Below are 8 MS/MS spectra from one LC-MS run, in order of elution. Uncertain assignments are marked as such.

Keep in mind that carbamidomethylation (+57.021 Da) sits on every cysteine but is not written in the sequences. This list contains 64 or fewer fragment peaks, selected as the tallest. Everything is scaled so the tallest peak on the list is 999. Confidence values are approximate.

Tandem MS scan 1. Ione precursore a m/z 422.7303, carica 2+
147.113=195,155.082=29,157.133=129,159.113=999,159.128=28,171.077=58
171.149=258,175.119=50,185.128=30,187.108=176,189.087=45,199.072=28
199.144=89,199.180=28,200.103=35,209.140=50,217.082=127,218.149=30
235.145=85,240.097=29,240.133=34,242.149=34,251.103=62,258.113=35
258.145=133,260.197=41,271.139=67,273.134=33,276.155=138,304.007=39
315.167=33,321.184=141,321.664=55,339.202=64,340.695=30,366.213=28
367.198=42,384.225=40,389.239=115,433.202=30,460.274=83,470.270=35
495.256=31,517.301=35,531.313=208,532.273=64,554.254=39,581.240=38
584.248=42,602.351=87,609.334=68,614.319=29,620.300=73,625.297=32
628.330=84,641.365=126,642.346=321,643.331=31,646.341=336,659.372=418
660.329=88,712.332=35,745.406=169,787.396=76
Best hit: ALQVEER, probability 40% / ALQAEQGK, probability 20%
Different peptides fit this precursor.
Marked peaks for the leading candidate:
y1 +R: 175.119
y3 +EE: 433.202
y4 +V: 532.273
y5 +Q: 660.329
b2 +AL: 185.128
y5-H2O(2+): 321.664
a2: 157.133

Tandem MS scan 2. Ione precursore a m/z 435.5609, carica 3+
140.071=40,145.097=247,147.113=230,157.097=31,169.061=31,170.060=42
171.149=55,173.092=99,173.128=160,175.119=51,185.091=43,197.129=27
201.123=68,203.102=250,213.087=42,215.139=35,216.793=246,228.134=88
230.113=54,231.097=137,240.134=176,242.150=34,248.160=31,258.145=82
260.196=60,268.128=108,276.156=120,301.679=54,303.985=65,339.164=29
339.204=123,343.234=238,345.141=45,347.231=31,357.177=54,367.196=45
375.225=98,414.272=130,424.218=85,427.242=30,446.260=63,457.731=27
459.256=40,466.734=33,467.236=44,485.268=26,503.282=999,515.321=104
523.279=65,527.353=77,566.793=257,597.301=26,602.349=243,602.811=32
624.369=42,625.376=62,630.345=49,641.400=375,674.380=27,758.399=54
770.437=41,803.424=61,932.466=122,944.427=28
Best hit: TASLEEEREIK, probability 99%
Modifications: none
Molecular formula: C54H93N15O22
Theoretical neutral mass: 1303.6620 Da
Precursor error: -0.8 ppm
Explained intensity: 19%
Stretches of unproven order: T1-A2, E7-E9
Marked peaks:
y1 +K: 147.113
y2 +I: 260.196
y5 +ERE: 674.380
y6 +E: 803.424
y7 +E: 932.466
y7(2+): 466.734
y8(2+) +L: 523.279
y9(2+) +S: 566.793
b2 +TA: 173.092
y7-H2O(2+): 457.731
a2: 145.097

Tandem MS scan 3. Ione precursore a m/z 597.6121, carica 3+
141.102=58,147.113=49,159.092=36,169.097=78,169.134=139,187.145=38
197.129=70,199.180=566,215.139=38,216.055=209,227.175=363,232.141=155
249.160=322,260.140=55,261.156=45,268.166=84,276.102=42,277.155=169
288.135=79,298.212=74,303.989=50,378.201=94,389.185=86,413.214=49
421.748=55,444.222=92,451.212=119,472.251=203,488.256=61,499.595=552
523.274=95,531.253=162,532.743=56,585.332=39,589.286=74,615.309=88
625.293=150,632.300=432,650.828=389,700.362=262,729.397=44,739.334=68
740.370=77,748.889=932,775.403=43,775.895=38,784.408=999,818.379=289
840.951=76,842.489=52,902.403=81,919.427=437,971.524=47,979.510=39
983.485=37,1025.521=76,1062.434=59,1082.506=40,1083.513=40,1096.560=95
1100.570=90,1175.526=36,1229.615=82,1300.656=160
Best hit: M(+15.99)QLVQLCYNPDHEK, probability 90%
Modifications: oxidation on M1
Molecular formula: C76H119N21O25S2
Theoretical neutral mass: 1789.8127 Da
Precursor error: +1.0 ppm
Explained intensity: 7%
Stretches of unproven order: M1-Q2, P10-D11, H12-E13
Marked peaks:
y1 +K: 147.113
y3 +HE: 413.214
y5 +PD: 625.293
y6 +N: 739.334
y7 +Y: 902.403
y8 +C: 1062.434
y9 +L: 1175.526
b2 +M(+15.99)Q: 276.102
b3 +L: 389.185
b4 +V: 488.256
b6 +QL: 729.397

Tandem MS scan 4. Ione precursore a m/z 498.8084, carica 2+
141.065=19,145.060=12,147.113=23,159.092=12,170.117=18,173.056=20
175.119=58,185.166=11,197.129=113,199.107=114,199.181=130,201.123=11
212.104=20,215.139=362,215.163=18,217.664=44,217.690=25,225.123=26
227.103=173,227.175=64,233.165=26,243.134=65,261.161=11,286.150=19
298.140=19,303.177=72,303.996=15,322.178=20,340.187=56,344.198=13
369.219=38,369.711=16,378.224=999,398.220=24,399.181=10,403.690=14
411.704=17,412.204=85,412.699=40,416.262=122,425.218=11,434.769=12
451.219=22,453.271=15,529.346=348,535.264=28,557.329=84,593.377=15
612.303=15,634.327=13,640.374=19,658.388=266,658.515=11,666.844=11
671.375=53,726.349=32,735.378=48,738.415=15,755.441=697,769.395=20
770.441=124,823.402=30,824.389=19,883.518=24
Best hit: LLVNPEALK, probability 90%
Modifications: none
Molecular formula: C46H81N11O13
Theoretical neutral mass: 995.6015 Da
Precursor error: +0.7 ppm
Explained intensity: 10%
Stretches of unproven order: P5-L8
Marked peaks:
y1 +K: 147.113
y5: 557.329
y6 +N: 671.375
y7 +V: 770.441
y8 +L: 883.518
b2 +LL: 227.175
a2: 199.181
Apparently also in the isolation window: ELPELLQR (2+, m/z 499.29): y1 175.119, b2 243.134, y2 303.177, b3 340.187, y3 416.262, y4 529.346, y5 658.388, y6 755.441

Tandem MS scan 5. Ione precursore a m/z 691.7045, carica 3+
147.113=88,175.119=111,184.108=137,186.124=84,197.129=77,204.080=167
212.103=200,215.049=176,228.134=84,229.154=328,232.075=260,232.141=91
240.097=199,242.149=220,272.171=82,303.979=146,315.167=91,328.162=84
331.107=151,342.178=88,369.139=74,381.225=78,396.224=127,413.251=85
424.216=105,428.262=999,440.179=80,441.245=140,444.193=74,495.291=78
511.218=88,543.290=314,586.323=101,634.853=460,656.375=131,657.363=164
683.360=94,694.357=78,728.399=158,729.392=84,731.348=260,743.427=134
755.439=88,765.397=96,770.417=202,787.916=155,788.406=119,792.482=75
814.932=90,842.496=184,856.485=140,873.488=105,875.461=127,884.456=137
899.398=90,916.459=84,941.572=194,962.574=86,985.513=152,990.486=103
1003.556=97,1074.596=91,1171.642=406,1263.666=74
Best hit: GALLGSPDVDGEGLALVQPHK, probability 90%
Modifications: none
Molecular formula: C91H149N25O30
Theoretical neutral mass: 2072.0902 Da
Precursor error: +0.7 ppm
Explained intensity: 9%
Stretches of unproven order: G1-L3, L4-S6, P7-V9, D10-E12, G13-L14, A15-Q18, P19-H20
Marked peaks:
y1 +K: 147.113
y3 +PH: 381.225
y7: 792.482
y9 +GL: 962.574
y12 +DGE: 1263.666
y15(2+) +PDV: 787.916
b3 +GAL: 242.149
y10-NH3: 1074.596
Apparently also in the isolation window: LGGNVVVSLEGKPL (2+, m/z 691.41): b3 228.134, y2 229.154, b4 342.178, b5 441.245, y7 743.427, y8 842.496, y9 941.572

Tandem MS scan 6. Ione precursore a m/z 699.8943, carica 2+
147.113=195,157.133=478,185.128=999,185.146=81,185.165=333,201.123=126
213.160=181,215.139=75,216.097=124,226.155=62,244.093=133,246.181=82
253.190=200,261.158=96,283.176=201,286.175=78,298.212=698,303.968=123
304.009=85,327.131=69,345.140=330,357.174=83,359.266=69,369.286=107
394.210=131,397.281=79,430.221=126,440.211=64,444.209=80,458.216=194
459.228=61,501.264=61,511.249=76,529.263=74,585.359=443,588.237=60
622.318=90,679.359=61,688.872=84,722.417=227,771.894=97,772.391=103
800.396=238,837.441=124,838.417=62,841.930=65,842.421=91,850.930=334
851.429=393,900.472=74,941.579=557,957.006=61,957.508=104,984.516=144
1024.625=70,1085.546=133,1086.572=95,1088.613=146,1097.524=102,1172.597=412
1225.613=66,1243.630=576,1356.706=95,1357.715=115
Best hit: GPGVM(+15.99)PPLLFLNK, probability 90%
Modifications: oxidation on M5
Molecular formula: C66H107N15O16S
Theoretical neutral mass: 1397.7741 Da
Precursor error: -0.0 ppm
Explained intensity: 11%
Stretches of unproven order: G1-V4, P6-L11
Marked peaks:
y1 +K: 147.113
y2 +N: 261.158
y8: 941.579
y9 +M(+15.99): 1088.613
y9-CH4SO: 1024.625
b5-CH4SO: 394.210

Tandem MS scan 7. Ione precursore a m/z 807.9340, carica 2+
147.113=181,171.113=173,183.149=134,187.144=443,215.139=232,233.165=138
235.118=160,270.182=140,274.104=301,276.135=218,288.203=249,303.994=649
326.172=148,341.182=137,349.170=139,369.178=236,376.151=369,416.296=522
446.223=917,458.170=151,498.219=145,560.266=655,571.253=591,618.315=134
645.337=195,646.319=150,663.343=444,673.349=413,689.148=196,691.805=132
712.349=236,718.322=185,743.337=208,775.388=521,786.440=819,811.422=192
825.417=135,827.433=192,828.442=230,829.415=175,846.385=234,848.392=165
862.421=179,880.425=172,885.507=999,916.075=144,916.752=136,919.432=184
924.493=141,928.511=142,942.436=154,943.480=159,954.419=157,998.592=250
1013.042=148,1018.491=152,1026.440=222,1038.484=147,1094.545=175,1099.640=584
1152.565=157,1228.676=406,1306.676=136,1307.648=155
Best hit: GDTLETLVLLNPSDK, probability 99%
Modifications: none
Molecular formula: C70H119N17O26
Theoretical neutral mass: 1613.8512 Da
Precursor error: +1.4 ppm
Explained intensity: 40%
Stretches of unproven order: G1-T3, S13-D14
Marked peaks:
y1 +K: 147.113
y3 +SD: 349.170
y4 +P: 446.223
y5 +N: 560.266
y6 +L: 673.349
y7 +L: 786.440
y8 +V: 885.507
y9 +L: 998.592
y10 +T: 1099.640
y11 +E: 1228.676
b3 +GDT: 274.104
b8: 829.415
b4-H2O: 369.178
b5-H2O: 498.219
b7-H2O: 712.349
b8-H2O: 811.422
b9-H2O: 924.493

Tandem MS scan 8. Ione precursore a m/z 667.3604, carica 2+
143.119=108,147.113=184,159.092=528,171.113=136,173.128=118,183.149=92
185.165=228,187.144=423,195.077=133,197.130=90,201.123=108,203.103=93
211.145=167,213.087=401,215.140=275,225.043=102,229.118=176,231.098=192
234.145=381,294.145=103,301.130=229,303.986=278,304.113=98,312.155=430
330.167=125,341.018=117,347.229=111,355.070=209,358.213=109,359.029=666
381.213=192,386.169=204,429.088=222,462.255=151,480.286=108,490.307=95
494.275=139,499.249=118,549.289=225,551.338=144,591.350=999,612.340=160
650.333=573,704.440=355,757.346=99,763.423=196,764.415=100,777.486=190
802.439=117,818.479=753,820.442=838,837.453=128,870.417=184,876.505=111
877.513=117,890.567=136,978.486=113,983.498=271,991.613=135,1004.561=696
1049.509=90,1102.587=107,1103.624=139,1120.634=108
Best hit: ETVWNLPLFSK, probability 99%
Modifications: none
Molecular formula: C64H96N14O17
Theoretical neutral mass: 1332.7078 Da
Precursor error: -1.2 ppm
Explained intensity: 39%
Stretches of unproven order: E1-T2, P7-L8
Marked peaks:
y1 +K: 147.113
y2 +S: 234.145
y3 +F: 381.213
y5 +PL: 591.350
y6 +L: 704.440
y7 +N: 818.479
y8 +W: 1004.561
y9 +V: 1103.624
b2 +ET: 231.098
b3 +V: 330.167
y8-NH3(2+): 494.275
b2-H2O: 213.087
b3-H2O: 312.155
a2: 203.103
internal PLF: 358.213
W immonium: 159.092

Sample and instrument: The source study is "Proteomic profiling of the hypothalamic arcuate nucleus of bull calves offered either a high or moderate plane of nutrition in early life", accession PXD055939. The sample material stems from Bos taurus. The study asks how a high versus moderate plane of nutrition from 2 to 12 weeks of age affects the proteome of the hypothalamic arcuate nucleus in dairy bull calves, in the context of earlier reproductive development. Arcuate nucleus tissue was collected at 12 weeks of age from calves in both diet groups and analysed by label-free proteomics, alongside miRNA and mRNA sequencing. Sample conditions: material: hypothalamic arcuate nucleus. Enzyme: trypsin. Acquired on Q Exactive HF with HCD.